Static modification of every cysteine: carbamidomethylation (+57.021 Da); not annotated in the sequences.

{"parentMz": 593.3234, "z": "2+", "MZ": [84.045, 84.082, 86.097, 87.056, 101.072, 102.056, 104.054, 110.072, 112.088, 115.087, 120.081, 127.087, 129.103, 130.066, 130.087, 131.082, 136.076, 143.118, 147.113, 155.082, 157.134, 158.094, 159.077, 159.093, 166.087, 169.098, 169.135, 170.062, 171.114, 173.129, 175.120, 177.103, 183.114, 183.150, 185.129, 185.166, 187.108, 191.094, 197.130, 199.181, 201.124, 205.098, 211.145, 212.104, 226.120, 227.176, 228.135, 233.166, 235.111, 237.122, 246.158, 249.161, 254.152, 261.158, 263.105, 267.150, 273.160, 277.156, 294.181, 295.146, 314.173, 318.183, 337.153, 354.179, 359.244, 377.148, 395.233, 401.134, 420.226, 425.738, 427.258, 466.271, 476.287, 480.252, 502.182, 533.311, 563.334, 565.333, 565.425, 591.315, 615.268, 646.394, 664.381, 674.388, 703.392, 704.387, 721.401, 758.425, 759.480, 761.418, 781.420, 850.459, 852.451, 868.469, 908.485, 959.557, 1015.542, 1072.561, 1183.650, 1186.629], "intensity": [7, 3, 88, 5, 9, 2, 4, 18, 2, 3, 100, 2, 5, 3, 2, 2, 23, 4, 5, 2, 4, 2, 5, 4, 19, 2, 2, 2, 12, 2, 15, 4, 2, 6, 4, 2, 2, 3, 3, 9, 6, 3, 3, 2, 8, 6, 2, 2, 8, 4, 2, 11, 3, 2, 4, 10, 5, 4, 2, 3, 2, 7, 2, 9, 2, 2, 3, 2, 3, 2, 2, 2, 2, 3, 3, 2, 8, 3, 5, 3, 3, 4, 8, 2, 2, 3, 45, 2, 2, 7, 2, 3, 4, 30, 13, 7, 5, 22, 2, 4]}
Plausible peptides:
1. IGFFGTGFIAR - 0.99
Calculated monoisotopic mass: 1184.6342 Da; Matched intensity: 55%; Backbone bonds with an ion: 9 of 10; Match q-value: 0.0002
Annotation:
| m/z | ion |
|---|---|
| 86.10 | L/I immonium |
| 112.09 | R-NH3 immonium |
| 120.08 | F immonium |
| 131.08 | internal GT-CO |
| 143.12 | a2 |
| 157.13 | internal IA-CO |
| 158.09 | y1-NH3 |
| 159.08 | internal GT |
| 171.11 | b2 |
| 175.12 | y1 |
| 177.10 | internal GF-CO |
| 185.13 | internal IA |
| 205.10 | internal GF |
| 246.16 | y2 |
| 267.15 | internal FF-CO |
| 295.15 | internal FF |
| 318.18 | b3 |
| 359.24 | y3 |
| 425.74 | y8-H2O^2 |
| 563.33 | y5 |
| 664.38 | y6 |
| 703.39 | y7-H2O |
| 721.40 | y7 |
| 850.46 | y8-H2O |
| 868.47 | y8 |
| 1015.54 | y9 |
| 1072.56 | y10 |

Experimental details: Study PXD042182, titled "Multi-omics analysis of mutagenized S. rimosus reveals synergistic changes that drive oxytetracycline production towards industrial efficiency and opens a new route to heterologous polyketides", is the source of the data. Organism of origin: Streptomyces rimosus subsp. rimosus. Sample conditions: material: cells. The proteins were cleaved with trypsin. Instrument for these spectra: Q Exactive HF. Charge deconvolution was applied to those fragments whose charge was readable.